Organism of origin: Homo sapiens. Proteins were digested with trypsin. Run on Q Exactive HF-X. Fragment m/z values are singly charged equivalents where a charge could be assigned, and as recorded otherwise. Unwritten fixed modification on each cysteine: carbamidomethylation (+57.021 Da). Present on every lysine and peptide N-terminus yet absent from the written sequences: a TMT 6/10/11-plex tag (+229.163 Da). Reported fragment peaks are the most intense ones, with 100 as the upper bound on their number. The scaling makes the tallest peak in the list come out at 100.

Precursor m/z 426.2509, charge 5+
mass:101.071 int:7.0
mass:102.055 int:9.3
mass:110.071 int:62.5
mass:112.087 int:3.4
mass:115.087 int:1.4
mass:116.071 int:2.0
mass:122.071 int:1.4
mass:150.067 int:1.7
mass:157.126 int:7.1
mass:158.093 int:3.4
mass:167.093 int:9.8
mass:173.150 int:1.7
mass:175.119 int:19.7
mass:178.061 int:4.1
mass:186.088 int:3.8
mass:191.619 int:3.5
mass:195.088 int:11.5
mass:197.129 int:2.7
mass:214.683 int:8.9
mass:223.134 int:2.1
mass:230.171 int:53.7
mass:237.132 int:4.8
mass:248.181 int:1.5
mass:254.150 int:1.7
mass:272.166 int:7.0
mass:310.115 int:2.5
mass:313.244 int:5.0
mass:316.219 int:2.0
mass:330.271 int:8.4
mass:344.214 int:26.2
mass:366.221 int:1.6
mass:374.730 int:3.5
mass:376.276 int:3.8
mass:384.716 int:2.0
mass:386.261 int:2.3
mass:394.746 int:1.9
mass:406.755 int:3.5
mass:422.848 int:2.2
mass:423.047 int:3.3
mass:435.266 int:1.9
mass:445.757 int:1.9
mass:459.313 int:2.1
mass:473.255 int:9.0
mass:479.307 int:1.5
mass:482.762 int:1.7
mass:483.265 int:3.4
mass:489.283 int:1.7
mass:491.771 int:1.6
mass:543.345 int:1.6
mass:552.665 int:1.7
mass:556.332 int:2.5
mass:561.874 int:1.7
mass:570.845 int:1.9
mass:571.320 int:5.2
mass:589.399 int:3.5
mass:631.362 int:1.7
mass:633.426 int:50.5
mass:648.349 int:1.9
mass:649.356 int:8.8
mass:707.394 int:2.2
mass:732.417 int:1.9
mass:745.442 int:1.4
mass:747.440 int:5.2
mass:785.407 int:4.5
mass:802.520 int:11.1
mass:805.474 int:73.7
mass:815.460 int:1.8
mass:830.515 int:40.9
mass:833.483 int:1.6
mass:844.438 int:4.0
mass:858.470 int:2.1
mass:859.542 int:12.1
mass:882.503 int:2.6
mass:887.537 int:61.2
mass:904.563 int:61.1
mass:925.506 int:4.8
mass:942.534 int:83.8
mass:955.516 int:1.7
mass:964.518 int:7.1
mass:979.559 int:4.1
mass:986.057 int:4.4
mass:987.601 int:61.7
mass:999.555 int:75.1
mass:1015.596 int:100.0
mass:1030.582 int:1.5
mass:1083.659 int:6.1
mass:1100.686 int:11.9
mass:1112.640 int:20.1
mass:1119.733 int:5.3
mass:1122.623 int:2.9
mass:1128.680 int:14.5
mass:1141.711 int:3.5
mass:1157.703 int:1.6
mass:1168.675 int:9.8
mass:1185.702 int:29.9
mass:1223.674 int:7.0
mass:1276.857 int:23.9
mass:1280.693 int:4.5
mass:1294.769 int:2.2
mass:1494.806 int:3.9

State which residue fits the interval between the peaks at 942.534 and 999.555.
The spacing of 57.021 matches glycine (G), whose residue mass is 57.021.

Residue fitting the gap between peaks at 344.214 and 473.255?
The gap equals 129.041 and corresponds to glutamate (E), which has a residue mass of 129.043.

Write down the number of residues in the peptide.
Residues: 13.

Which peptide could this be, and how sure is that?
NEKGQLGHGDTKR [0.99]

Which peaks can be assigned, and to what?
immonium Q: 101.071
immonium E: 102.055
immonium H: 110.071
immonium R-NH3: 112.087
y1-NH3+: 158.093
int GH-CO: 167.093
y1+: 175.119
int GQ: 186.088
int GH: 195.088
whole tag: 230.171
int HGD: 310.115
a1+: 316.219
b1+: 344.214
y4-NH3++: 366.221
y4++: 374.730
b3-H2O++: 406.755
p-NH3^5: 422.848
p-NH3^5 iso1: 423.047
b4-H2O++: 435.266
int TK: 459.313
b2+: 473.255
y7-NH3++: 491.771
int KGQ: 543.345
b6-NH3++: 556.332
int GDTK: 631.362
y3+: 633.426
a3+: 802.520
y5+: 805.474
b3+: 830.515
a4+: 859.542
b4+: 887.537
y6-NH3+: 925.506
y6+: 942.534
a5+: 987.601
y7+: 999.555
b5+: 1015.596
a6+: 1100.686
y8+: 1112.640
b6+: 1128.680
a7+: 1157.703
b7-NH3+: 1168.675
b7+: 1185.702
y9-NH3+: 1223.674
y10-NH3+: 1280.693
b10+: 1494.806

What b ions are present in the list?
b1, b2, b3, b4, b5, b6, b7 and b10.